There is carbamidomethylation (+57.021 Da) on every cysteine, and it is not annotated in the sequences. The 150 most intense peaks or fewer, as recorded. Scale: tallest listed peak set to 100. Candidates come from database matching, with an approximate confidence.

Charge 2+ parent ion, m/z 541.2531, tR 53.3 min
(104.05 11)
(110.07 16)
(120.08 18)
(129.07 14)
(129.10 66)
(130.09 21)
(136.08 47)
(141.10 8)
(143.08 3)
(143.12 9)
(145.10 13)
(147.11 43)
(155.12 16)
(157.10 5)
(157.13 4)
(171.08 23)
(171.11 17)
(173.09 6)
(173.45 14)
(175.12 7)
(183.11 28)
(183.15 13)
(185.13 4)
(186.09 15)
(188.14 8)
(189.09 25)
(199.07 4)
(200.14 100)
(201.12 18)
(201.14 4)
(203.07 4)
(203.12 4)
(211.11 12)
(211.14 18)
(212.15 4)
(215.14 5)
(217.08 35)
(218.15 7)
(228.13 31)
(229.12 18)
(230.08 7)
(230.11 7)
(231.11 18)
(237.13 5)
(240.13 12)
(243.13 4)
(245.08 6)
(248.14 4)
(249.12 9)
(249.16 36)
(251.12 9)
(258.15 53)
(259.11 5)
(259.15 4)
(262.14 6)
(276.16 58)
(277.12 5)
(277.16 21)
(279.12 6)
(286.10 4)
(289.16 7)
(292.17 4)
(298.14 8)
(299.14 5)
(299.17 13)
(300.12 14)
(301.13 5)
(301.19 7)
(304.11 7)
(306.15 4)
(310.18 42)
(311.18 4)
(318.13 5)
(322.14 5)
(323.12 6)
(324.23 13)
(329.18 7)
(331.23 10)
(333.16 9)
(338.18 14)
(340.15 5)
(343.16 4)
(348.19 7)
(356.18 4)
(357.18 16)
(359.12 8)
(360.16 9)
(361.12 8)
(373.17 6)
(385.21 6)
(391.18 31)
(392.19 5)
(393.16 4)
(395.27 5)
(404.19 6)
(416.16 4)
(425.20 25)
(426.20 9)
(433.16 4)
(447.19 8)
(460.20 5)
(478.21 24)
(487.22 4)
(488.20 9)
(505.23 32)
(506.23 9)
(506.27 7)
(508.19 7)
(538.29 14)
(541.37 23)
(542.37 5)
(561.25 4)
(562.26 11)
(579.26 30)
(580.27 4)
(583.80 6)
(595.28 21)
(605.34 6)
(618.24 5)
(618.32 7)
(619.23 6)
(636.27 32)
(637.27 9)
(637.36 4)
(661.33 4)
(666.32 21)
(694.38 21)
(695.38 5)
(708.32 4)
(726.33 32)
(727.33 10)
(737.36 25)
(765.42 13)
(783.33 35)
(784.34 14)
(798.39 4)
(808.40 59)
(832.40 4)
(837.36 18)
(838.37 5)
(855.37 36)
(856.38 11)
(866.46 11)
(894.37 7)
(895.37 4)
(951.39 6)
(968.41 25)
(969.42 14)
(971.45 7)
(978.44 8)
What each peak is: 147.11 y1 +K, 276.16 y2 +E, 391.18 y3 +D, 505.23 y4 +N, 636.27 y5 +M, 783.33 y6 +F, 968.41 y8 +GQ, 171.11 b2 +LG, 299.17 b3 +Q, 129.10 y1-H2O, 130.09 y1-NH3, 258.15 y2-H2O, 373.17 y3-H2O, 487.22 y4-H2O, 488.20 y4-NH3, 894.37 y7-NH3, 447.19 y7-H2O++, 951.39 y8-NH3, 143.12 a2, 333.16 GQF internal, 359.12 NDE internal, 361.12 MND internal, 393.16 FMN internal, 508.19 FMND internal, 104.05 imm(M), 120.08 imm(F), 259.15 y2-H2O 13C, 392.19 y3 13C, 506.23 y4 13C, 637.27 y5 13C, 784.34 y6 13C, 895.37 y7-NH3 13C, 969.42 y8 13C
What it could be:
1. LGQFMNDEK | 99%
Mods: none; Chemical formula: C46H72N12O16S; Monoisotopic mass: 1080.4910 Da; Precursor error: +0.6 ppm; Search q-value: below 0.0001; Protein: Alpha-1,4 glucan phosphorylase (glgP, D5RDL7); Protein positions: 501-509
Likely also present: TDTAGVIDYK, charge 2, m/z 541.77; its peaks: 217.08 b2, 310.18 y2, 318.13 b3, 425.20 y3, 538.29 y4, 637.36 y5, 694.38 y6, 765.42 y7, 866.46 y8

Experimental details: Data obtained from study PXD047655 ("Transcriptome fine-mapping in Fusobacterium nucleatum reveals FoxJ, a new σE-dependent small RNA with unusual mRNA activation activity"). In terms of species, the sample is from Fusobacterium nucleatum subsp. nucleatum ATCC 23726. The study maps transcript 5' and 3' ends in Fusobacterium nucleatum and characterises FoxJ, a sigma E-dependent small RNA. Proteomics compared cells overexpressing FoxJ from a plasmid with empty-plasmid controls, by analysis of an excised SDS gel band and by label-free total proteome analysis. Experimental condition: strain: ATCC 23726; material: cells; genome: NZ_CP028109.1. The digesting enzyme was trypsin. The peptide ions were fragmented by HCD; the mass spectrometer was Orbitrap Fusion.